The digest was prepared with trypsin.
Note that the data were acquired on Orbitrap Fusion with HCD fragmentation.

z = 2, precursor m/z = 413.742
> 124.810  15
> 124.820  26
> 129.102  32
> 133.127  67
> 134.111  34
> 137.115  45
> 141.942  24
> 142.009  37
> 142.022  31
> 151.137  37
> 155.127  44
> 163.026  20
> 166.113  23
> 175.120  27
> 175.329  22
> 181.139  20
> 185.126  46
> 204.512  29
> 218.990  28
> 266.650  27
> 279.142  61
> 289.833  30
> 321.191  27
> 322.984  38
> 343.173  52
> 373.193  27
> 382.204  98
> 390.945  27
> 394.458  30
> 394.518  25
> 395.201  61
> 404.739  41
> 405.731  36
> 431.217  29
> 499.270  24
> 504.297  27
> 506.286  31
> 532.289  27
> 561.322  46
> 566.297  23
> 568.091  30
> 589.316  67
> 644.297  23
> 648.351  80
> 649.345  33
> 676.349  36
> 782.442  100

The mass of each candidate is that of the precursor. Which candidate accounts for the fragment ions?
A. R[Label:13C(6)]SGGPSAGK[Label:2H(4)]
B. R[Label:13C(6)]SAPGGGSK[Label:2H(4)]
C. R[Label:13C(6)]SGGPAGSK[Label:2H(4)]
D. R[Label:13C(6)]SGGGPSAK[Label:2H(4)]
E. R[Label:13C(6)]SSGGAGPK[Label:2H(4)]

Choose B, R[Label:13C(6)]SAPGGGSK[Label:2H(4)].

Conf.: confident, 98%
Identified fragments:
133.13: y1-H2O
134.11: y1-NH3
151.14: y1
266.65: b6^2
321.19: b3
404.74: prec-H2O^2
504.30: a6
506.29: y6
532.29: b6
561.32: a7
589.32: b7
648.35: a8
676.35: b8